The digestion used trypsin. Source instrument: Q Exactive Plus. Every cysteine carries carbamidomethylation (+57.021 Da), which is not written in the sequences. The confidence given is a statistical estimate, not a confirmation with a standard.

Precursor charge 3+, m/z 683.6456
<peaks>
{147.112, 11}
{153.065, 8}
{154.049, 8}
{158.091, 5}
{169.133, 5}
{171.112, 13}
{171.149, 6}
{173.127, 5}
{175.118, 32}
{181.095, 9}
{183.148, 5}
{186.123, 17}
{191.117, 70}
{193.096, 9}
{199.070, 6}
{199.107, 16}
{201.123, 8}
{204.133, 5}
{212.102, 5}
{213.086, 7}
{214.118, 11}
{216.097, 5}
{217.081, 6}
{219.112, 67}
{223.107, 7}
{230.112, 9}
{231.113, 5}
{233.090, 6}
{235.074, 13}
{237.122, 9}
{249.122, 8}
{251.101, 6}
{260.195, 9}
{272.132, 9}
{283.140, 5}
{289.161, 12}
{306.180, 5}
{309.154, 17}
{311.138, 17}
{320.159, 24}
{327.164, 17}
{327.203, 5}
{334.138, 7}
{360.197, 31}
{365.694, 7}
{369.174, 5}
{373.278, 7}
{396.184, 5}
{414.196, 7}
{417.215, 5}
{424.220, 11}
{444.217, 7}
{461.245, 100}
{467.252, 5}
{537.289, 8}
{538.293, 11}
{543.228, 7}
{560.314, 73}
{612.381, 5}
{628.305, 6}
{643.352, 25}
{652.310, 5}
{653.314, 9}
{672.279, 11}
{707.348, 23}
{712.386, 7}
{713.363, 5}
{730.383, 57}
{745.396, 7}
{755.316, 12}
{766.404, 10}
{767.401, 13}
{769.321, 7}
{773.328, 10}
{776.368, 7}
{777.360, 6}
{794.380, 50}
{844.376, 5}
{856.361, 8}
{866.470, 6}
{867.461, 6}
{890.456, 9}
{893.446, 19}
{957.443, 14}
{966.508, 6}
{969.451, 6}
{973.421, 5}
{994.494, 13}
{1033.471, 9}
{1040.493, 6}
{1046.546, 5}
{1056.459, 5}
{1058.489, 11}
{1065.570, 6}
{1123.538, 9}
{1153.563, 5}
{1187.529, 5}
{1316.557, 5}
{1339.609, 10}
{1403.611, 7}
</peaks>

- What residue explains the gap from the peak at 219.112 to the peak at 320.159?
  Taking the difference yields 101.047, in agreement with threonine (T), residue mass 101.048.

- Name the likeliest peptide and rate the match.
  {"AFTPTQSEETYSM[Oxidation]VTANR": "very strong"}

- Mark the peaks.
    461.245 y4
  560.314 y5
  191.117 a2
  219.112 b2
  730.383 y7-CH4SO
  794.380 y7
  175.118 y1
  360.197 y3
  643.352 y6-CH4SO
  320.159 b3
  707.348 y6
  893.446 y8-CH4SO
  327.164 int(PTQ)
  309.154 int(PTQ-H2O)
  199.107 int(TP)
  957.443 y8
  235.074 int(SM[Oxidation])
  171.112 int(TP-CO)
  994.494 y9-CH4SO
  289.161 y2
  1058.489 y9
  672.279 int(PTQSEE)
  1339.609 y12-CH4SO
  272.132 y2-NH3
  181.095 int(TP-H2O)
  1123.538 y10-CH4SO
  230.112 int(TQ)
  201.123 int(VT)
  249.122 int(FT)
  414.196 int(PTQS)
  223.107 int(YS-CO)
  444.217 y4-NH3
  1403.611 y12
  776.368 y7-H2O
  217.081 int(SE)
  628.305 b6-H2O
  199.070 int(SE-H2O)
  251.101 int(YS)
  777.360 y7-NH3
  233.090 int(YS-H2O)
  973.421 b9-H2O
  1187.529 y10
  216.097 int(QS)
  158.091 y1-NH3
  212.102 int(TQ-H2O)
  417.215 b4
  173.127 int(VT-CO)
  844.376 b8-H2O
  231.113 int(FT-H2O)

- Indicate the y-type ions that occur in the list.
  y1, y2, y3, y4, y5, y6, y7, y8, y9, y10 and y12.

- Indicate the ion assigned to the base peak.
  m/z 461.245: y4, the last 4 residues (TANR), charge 1+.